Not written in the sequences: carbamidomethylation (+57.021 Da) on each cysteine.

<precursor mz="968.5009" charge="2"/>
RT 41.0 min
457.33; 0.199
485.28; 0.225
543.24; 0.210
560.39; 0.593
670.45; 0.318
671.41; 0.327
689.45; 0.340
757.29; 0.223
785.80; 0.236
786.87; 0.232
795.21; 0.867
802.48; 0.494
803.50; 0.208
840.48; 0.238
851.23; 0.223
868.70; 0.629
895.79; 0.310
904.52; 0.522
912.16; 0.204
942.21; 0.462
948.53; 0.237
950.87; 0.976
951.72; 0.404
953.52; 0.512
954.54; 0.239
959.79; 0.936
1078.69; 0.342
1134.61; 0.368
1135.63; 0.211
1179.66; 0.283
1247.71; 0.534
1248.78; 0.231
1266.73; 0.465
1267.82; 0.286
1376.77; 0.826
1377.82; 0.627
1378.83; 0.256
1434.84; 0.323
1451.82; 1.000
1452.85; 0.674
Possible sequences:
1. LSFHGQSTIYLEGNNKK (0.99)
Mods: none | Molecular formula: C86H134N24O27 | Precursor error: +1.1 ppm | Explained intensity: 72% | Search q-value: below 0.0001 | Protein: UPF0173 metal-dependent hydrolase NWMN_1601 (NWMN_1601, A6QHP1) | Protein positions: 3-19 | Precursor neutral mass: 1934.987 Da | Order taken from the database: G5-Q6, I9-Y10, G13-K17
Interpreted peaks: 560.39: y5, 689.45: y6, 802.48: y7, 1078.69: y9, 1179.66: y10, 1266.73: y11, 1451.82: y13, 795.21: y14(2+), 868.70: y15(2+), 912.16: y16(2+), 485.28: b4, 670.45: b6, 757.29: b7, 1134.61: b10, 1247.71: b11, 1376.77: b12, 948.53: y8-NH3, 840.48: b8-H2O, 953.52: b9-H2O, 457.33: a4, 959.79: precursor-H2O(2+), 803.50: y7+i, 1135.63: b10+i, 1248.78: b11+i, 1267.82: y11+i, 1377.82: b12+i, 1452.85: y13+i

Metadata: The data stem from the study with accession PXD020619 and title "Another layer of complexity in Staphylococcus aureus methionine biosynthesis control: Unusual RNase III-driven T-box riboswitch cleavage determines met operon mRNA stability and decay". Organism of origin: Staphylococcus aureus subsp. aureus str. Newman. Experimental condition: strain: Newman; material: cells; medium: chemically defined medium without methionine; treatment: methionine addition after methionine deprivation; dose: 10 mM methionine; time: 240 min after methionine addition; method: Orbitrap Elite, label-free. Enzyme: trypsin. The experiment used CID for fragmentation. Low-resolution MS/MS; allow 0.5 m/z on fragment masses.